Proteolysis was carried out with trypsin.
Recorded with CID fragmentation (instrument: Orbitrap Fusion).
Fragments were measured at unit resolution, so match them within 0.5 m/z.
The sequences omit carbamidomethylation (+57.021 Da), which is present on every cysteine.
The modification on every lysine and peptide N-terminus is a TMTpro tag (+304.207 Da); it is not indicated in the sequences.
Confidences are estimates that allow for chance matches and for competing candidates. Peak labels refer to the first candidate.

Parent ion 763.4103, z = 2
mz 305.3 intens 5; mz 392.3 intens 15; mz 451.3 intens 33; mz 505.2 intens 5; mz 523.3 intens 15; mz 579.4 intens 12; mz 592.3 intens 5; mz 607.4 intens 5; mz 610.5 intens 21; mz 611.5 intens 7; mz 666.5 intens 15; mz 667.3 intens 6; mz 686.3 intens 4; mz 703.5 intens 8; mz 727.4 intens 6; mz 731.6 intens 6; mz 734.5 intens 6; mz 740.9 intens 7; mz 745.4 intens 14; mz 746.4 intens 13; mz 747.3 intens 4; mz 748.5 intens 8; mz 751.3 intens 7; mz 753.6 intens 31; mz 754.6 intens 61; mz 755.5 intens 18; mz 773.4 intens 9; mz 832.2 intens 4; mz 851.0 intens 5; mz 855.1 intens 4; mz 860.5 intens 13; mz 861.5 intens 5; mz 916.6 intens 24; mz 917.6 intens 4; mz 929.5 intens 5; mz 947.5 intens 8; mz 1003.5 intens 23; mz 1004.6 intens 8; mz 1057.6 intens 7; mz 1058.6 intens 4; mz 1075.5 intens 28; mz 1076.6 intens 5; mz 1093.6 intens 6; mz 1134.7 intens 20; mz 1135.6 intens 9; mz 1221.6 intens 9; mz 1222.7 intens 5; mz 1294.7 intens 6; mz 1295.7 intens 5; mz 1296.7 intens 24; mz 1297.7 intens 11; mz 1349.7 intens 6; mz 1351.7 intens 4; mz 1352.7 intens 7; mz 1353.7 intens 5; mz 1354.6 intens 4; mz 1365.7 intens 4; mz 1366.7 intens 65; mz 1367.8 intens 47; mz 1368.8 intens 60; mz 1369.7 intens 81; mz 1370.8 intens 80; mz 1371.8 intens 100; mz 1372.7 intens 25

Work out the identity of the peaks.
b1+ (392.3), y1+ (451.3), b2+ (523.3), y2+ (579.4), b3-H2O+ (592.3), b3+ (610.5), b3+ isotope (611.5), y3+ (666.5), y3+ isotope (667.3), a4+ (745.4), y4+ (753.6), precursor-H2O++ (754.6), b4+ (773.4), b5+ (860.5), b5+ isotope (861.5), y5+ (916.6), y5+ isotope (917.6), b6-H2O+ (929.5), b6+ (947.5), y6+ (1003.5), y6+ isotope (1004.6), b7-H2O+ (1057.6), b7+ (1075.5), b7+ isotope (1076.6), y7+ (1134.7), y7+ isotope (1135.6)

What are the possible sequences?
1. SMSYSSQK 99%